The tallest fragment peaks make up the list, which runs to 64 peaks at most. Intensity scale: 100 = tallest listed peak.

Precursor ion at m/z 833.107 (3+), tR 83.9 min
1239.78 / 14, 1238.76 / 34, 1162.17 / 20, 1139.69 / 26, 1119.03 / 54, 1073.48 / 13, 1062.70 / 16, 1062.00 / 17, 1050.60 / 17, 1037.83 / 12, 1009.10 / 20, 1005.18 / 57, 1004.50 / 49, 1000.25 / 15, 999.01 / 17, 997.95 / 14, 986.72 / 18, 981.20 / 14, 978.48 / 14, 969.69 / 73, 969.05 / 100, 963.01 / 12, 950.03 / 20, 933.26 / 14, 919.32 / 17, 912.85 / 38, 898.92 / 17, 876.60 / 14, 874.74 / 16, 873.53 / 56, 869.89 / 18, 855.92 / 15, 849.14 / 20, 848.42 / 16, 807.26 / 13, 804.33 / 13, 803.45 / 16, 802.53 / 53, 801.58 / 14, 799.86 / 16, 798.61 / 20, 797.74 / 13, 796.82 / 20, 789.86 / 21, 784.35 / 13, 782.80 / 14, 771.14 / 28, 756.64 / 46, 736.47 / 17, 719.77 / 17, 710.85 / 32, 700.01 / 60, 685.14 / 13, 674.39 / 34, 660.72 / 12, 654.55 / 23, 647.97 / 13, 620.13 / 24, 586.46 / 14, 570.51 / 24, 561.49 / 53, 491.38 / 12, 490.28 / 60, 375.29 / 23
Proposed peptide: SLE(+57.02)QVSSHTLVC(+57.02)LLAQLADLSR, probability 0.35; else (+57.02)-SLEQVSSHTLVC(+57.02)LLAQLADLSR, probability 0.20; else SLEQVSSH(+57.02)TLVC(+57.02)LLAQLADLSR, probability 0.10; else other, probability 0.35
Measured neutral mass: 2496.299 Da
Annotated peaks (best match):
y3 375.29
y4 490.28
y5 561.49
y6 674.39
y7 802.53
y8 873.53
y9 986.72
y13²⁺ 736.47
y15²⁺ 855.92
y16²⁺ 898.92
b10 1139.69
b10²⁺ 570.51
b11 1238.76
b11²⁺ 620.13
b12²⁺ 700.01
b13²⁺ 756.64
b15²⁺ 848.42
b16²⁺ 912.85
b17²⁺ 969.05
b18²⁺ 1004.50
b19²⁺ 1062.00
b20²⁺ 1119.03
b21²⁺ 1162.17
y4 13C 491.38
y7 13C 803.45
b11 13C 1239.78

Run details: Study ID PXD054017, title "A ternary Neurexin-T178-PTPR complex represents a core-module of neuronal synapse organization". Organisms in this study: Mus musculus and Rattus norvegicus. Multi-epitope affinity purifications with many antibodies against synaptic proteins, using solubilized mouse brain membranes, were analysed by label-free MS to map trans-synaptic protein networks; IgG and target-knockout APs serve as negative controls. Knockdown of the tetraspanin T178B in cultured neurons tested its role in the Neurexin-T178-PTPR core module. Experimental condition: material: brain membrane fraction; treatment: affinity purification with anti-RTN4R; method: Orbitrap Elite, CID top10. Proteolytic enzyme: trypsin. The fragment scans are low resolution (about ±0.5 m/z).